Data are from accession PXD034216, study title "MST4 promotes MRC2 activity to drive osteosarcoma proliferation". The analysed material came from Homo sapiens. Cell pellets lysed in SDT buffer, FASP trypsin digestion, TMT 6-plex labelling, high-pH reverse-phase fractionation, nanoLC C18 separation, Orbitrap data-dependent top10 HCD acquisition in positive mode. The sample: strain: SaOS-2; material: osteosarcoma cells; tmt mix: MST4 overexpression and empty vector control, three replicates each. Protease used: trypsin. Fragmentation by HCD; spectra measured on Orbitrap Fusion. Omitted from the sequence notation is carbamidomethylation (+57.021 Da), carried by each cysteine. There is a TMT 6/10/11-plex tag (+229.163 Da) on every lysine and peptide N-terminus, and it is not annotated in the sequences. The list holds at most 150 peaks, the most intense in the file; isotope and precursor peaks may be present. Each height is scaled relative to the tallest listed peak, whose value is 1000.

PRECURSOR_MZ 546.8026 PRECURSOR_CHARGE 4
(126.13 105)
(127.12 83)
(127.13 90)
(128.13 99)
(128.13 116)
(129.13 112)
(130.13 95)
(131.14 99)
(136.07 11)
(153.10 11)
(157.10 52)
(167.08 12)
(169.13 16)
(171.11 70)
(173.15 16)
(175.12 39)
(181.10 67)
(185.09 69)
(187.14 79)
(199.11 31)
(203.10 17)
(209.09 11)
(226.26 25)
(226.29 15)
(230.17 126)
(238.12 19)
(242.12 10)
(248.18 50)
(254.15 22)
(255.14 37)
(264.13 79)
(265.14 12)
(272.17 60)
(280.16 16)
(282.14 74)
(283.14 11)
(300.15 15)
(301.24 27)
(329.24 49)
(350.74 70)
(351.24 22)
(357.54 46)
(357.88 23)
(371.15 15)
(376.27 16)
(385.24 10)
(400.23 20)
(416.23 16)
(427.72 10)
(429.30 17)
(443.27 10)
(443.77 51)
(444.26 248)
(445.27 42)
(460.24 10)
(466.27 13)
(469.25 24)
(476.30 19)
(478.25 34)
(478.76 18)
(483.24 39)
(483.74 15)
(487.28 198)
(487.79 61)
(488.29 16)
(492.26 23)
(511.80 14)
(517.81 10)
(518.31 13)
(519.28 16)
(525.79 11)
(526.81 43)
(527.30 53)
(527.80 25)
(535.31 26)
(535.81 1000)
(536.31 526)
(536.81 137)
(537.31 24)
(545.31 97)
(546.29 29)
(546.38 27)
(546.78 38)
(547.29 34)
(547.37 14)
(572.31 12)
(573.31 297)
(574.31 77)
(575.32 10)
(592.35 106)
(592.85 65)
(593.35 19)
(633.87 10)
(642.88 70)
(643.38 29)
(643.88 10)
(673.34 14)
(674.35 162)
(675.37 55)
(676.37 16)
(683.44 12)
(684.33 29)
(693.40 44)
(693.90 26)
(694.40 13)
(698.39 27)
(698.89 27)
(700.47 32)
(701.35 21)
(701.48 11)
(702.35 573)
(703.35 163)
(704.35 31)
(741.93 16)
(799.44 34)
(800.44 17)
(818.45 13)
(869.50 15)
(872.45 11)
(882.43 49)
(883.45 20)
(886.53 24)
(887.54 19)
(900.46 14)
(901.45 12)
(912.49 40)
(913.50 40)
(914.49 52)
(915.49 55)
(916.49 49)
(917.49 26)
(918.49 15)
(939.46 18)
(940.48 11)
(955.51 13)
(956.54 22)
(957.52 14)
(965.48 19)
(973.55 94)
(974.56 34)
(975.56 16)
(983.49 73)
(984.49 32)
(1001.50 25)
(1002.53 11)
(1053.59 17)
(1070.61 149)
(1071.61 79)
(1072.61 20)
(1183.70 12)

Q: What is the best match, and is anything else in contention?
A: VDEEPTTLPSGEAKPR
Probability: 99%
Runners-up: none

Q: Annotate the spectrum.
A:
- y8++, 535.81
- b4, 702.35
- y8++ 13C, 536.31
- b3, 573.31
- b2, 444.26
- y7++, 487.28
- b4 13C, 703.35
- a4, 674.35
- y8, 1070.61
- y8++ 13C2, 536.81
- whole tag, 230.17
- tag reporter, 128.13
- tag reporter, 129.13
- y9++, 592.35
- tag reporter, 126.13
- tag reporter, 131.14
- tag reporter, 128.13
- tag reporter, 130.13
- y7, 973.55
- tag reporter, 127.13
- tag reporter, 127.12
- y8 13C, 1071.61
- b3 13C, 574.31
- internal PTT-H2O, 282.14
- b7-H2O, 983.49
- y10++, 642.88
- internal PT-CO, 171.11
- y4++, 350.74
- internal PS, 185.09
- internal PT-H2O, 181.10
- y9++ 13C, 592.85
- y7++ 13C, 487.79
- y2, 272.17
- y8-NH3++, 527.30
- internal PS-CO, 157.10
- y6++, 443.77
- b1, 329.24
- b6-H2O, 882.43
- y8+++, 357.54
- y11++, 693.40
- y8-H2O++, 526.81
- b2 13C, 445.27
- y1, 175.12
- y2-NH3, 255.14
- y7 13C, 974.56
- b7-H2O 13C, 984.49
- y4, 700.47
- internal PT, 199.11
- b4 13C2, 704.35
- y10++ 13C, 643.38
- b4-H2O, 684.33
- a1, 301.24
- y11++ 13C, 693.90
- b7, 1001.50
- y8++ 13C3, 537.31
- y6, 886.53
- y8+++ 13C, 357.88
- y4++ 13C, 351.24
- y7-NH3, 956.54
- y8 13C2, 1072.61
- y6 13C, 887.54
- y9++ 13C2, 593.35
- internal TT, 203.10
- y8-NH3, 1053.59
- internal AK, 429.30
- y7++ 13C2, 488.29
- y12++, 741.93
- y7 13C2, 975.56
- y6-NH3, 869.50
- internal PTT, 300.15
- internal PSGE, 371.15
- y11++ 13C2, 694.40
- y4-NH3, 683.44
- y9, 1183.70
- internal PS-H2O, 167.08
- y10++ 13C2, 643.88
- y10-H2O++, 633.87

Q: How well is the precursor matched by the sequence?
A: The m/z should be 546.8033 in theory, so the error is -1.2 ppm.

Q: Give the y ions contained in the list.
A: y1, y2, y4, y6, y7, y8, y9, y10, y11 and y12.